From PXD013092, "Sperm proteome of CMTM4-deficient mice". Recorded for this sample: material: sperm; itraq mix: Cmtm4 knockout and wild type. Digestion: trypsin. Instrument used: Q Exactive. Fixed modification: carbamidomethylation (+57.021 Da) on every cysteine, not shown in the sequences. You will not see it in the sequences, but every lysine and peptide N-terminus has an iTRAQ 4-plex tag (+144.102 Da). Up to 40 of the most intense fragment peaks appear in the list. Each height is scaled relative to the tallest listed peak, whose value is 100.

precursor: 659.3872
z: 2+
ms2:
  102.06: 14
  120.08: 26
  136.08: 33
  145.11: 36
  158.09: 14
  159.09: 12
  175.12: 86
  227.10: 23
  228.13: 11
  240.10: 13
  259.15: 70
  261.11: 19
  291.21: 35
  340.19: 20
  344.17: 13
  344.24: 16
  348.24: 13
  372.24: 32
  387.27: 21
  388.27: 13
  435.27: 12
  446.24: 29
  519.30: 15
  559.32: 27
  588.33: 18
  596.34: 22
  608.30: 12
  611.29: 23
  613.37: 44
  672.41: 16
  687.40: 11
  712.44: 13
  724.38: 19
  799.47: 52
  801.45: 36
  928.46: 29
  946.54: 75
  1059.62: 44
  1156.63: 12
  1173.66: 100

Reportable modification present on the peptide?
None.

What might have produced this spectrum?
1. NIFSVPEIVR | 99%

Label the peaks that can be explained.
102.06 imm E, 120.08 imm F, 145.11 whole tag, 158.09 y1-NH3, 175.12 y1, 227.10 int PE, 259.15 b1, 340.19 int PEI, 344.24 a2, 372.24 b2, 387.27 y3, 519.30 b3, 588.33 b4-H2O, 596.34 y5-NH3, 613.37 y5, 687.40 b5-H2O, 712.44 y6, 799.47 y7, 946.54 y8, 1059.62 y9

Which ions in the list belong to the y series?
y1, y3, y5, y6, y7, y8 and y9.

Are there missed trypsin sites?
It has none.

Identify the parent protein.
Exocyst complex component 3 (Exoc3, Q6KAR6), residues 128 to 137.

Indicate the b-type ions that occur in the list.
b1, b2 and b3.